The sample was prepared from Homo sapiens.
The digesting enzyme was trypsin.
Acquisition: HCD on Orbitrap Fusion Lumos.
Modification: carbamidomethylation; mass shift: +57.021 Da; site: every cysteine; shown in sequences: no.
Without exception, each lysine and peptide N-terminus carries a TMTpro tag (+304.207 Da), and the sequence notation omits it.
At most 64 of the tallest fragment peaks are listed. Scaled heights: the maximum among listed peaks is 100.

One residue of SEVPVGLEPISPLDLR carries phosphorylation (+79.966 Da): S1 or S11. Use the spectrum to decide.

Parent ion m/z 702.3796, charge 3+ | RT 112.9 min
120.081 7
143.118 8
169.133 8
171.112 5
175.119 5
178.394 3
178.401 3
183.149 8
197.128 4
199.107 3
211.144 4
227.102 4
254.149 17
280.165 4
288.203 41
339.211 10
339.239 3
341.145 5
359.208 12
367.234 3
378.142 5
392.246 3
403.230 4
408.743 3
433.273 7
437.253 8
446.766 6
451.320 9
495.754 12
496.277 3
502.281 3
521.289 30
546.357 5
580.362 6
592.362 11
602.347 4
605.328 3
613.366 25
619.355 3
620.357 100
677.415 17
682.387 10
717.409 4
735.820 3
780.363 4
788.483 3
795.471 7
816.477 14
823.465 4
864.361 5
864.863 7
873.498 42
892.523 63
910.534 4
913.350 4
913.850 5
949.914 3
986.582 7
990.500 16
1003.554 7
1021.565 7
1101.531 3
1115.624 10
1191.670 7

SEVPVGLEPIS(ph)PLDLR, with S11 as the site. Judged by b_2+ at 521.289, b_3+ at 620.357 and b_6+ at 873.498, the fit is to S11 and not to S1.

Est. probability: 99%
Fragment annotation:
y_1+	175.119
y_2+	288.203
y_3+	403.230
y_5+	613.366
y_6+	780.363
y_8+	990.500
y_8++	495.754
b_1+	392.246
b_2+	521.289
b_3+	620.357
b_4+	717.409
b_5+	816.477
b_6+	873.498
b_7+	986.582
b_8+	1115.624
y_6-H3PO4+	682.387
y_7-H3PO4+	795.471
y_8-H3PO4+	892.523
y_8-H3PO4++	446.766
y_9-H3PO4+	1021.565
y_9-H2O+	1101.531
y_11-H3PO4+	1191.670
b_3-H2O+	602.347
a_3+	592.362
a_5+	788.483
GL-CO internal	143.118
VP-CO internal	169.133
GL internal	171.112
PI-CO internal	183.149
VP internal	197.128
EP-CO internal	199.107
PI internal	211.144
EP internal	227.102
PVG internal	254.149
PVGL internal	367.234
PIS(ph) internal	378.142
PVGLE internal	496.277